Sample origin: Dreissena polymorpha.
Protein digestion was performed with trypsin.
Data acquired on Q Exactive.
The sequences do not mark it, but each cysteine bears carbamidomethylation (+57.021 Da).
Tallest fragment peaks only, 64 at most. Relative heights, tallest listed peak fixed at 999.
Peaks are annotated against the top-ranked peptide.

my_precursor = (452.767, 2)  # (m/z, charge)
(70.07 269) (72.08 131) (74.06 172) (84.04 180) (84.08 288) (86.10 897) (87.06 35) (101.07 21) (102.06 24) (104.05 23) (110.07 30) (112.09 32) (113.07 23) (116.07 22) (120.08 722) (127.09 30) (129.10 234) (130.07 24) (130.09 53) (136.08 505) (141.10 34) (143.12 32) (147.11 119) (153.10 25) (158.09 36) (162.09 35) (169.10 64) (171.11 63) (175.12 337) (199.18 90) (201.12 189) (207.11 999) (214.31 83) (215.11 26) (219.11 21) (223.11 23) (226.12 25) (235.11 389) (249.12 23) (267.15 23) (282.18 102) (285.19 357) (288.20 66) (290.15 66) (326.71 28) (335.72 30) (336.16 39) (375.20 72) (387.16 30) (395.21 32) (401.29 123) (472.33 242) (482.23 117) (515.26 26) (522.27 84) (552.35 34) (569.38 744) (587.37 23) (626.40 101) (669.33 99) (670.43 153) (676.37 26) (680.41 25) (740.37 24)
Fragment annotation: 207.11 = a2, 86.10 = immonium L/I, 569.38 = y5, 120.08 = immonium F, 235.11 = b2, 285.19 = y5^2, 175.12 = y1, 70.07 = immonium P, 472.33 = y4, 74.06 = immonium T, 670.43 = y6, 401.29 = y3, 282.18 = internal PAL, 288.20 = y2, 169.10 = internal PA, 336.16 = b3, 158.09 = y1-NH3, 552.35 = y5-NH3, 141.10 = internal PA-CO, 112.09 = immonium R-NH3, 335.72 = y6^2, 326.71 = y6-H2O^2, 249.12 = internal FT
Proposed peptides: {"SFTPALIR": "secure"}
Modifications: none
Share of listed intensity explained: 66%
Backbone bonds with an ion: 6 of 7
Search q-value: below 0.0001
Neutral mass: 903.519 Da